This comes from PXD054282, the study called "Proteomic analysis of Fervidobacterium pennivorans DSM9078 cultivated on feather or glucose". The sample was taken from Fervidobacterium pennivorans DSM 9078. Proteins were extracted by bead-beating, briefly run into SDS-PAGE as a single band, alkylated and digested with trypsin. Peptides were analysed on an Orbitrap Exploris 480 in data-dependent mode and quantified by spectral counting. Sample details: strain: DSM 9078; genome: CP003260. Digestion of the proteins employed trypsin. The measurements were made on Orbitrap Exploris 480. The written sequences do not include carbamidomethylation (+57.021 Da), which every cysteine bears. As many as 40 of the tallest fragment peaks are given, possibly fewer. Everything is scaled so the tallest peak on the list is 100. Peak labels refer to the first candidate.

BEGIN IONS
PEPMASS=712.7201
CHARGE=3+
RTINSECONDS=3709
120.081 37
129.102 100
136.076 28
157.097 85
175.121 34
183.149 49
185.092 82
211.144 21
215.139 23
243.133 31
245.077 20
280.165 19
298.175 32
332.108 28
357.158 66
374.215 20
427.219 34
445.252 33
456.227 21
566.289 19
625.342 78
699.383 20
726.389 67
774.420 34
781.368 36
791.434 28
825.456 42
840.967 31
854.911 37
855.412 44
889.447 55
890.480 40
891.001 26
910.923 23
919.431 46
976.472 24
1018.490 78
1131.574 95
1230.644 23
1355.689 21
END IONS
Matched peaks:
* 175.121 = y1+
* 357.158 = b3+
* 456.227 = b4+
* 625.342 = y6+
* 726.389 = y7+
* 791.434 = y15++
* 825.456 = y8+
* 840.967 = y16++
* 1355.689 = y13+
Likeliest peptide: CPVVVLIGTEDKVTPPQGAR (probable)
PTMs: only the fixed ones; Chemical formula: C93H158N26O29S; Cleavages seen: 8 of 19; Source protein: Lysophospholipase (Ferpe_0057, H9U9M6); Neutral mass: 2135.138 Da
Likely interfering peptide: SPIEFSDEVLEDNSKAAQR (3+), giving b2+ 185.092, b3+ 298.175, y3+ 374.215, b4+ 427.219, y4+ 445.252, y7+ 774.420, y8+ 889.447, y9+ 1018.490, y10+ 1131.574, y11+ 1230.644